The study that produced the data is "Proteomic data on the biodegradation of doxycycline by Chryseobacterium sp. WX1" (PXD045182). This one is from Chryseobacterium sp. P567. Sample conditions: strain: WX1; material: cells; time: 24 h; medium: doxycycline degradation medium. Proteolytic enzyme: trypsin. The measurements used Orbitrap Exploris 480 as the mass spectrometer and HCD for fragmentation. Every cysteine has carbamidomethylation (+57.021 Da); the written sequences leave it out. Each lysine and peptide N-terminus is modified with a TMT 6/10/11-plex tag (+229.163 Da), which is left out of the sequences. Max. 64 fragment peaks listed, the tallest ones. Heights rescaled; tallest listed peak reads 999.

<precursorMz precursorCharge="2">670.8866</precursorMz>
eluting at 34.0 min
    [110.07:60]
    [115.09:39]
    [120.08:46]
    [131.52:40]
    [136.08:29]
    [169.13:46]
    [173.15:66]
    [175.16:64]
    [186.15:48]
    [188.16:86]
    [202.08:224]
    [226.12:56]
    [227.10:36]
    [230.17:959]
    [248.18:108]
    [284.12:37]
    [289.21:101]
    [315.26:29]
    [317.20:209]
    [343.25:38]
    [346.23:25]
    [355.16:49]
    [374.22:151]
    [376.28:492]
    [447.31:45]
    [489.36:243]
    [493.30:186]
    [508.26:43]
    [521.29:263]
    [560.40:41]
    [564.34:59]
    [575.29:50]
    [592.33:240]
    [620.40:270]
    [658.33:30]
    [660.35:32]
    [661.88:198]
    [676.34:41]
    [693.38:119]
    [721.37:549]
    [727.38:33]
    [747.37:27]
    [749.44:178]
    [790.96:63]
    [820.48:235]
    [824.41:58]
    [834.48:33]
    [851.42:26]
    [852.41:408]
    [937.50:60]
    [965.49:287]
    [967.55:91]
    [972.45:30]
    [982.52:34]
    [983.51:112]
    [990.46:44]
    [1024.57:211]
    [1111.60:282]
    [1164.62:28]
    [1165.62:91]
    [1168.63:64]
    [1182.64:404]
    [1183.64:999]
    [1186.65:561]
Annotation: 376.28 (y1), 489.36 (y2), 620.40 (y3), 749.44 (y4), 820.48 (y5), 967.55 (y6), 1024.57 (y7), 317.20 (b1), 374.22 (b2), 521.29 (b3), 592.33 (b4), 721.37 (b5), 852.41 (b6), 965.49 (b7), 289.21 (a1), 346.23 (a2), 493.30 (a3), 564.34 (a4), 693.38 (a5), 824.41 (a6), 937.50 (a7), 661.88 (parent-H2O++), 120.08 (F immonium), 230.17 (cleaved tag)
Peptide: SGFAEMLK [0.99]
Mods: only the fixed ones; Calculated monoisotopic mass: 1339.7576 Da; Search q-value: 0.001; Neutral mass: 1339.759 Da